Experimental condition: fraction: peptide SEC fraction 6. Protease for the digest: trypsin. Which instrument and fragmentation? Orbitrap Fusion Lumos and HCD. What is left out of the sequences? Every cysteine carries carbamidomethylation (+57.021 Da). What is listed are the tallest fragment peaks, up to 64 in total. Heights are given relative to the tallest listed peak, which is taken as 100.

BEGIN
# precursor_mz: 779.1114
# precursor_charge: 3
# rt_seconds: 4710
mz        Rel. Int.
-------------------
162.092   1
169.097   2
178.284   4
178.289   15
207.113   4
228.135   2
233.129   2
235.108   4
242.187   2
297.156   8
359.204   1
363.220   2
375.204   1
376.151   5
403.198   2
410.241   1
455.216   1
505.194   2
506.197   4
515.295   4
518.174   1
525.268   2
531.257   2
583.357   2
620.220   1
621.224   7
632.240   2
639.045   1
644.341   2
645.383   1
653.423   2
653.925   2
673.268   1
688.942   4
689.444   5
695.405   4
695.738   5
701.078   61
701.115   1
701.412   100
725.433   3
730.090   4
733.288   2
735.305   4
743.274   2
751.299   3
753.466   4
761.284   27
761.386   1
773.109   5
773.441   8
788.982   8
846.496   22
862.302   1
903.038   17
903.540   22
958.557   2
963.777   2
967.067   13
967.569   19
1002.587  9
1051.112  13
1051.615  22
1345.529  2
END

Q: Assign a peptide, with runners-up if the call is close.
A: {"FSPAQLDAEALINLLRPLTPR": "99%"}

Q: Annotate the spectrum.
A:
- y19^3 13C, 701.412
- y19^3, 701.078
- y19^2 13C, 1051.615
- y15^2, 846.496
- y16^2 13C, 903.540
- y17^2 13C, 967.569
- y16^2, 903.038
- y17^2, 967.067
- y19^2, 1051.112
- y18^2, 1002.587
- int(PAQ), 297.156
- y14^2, 788.982
- p-NH3^3, 773.441
- p-H2O^3, 773.109
- y12^2 13C, 689.444
- y13^2, 753.466
- b2, 235.108
- y20^3, 730.090
- y12^2, 688.942
- a2, 207.113
- b6, 644.341
- y17-NH3^2, 958.557
- b5, 531.257
- b4, 403.198
- int(PAQLD), 525.268
- y11^2 13C, 653.925
- y5, 583.357
- y11^2, 653.423
- a4, 375.204
- int(PAQL), 410.241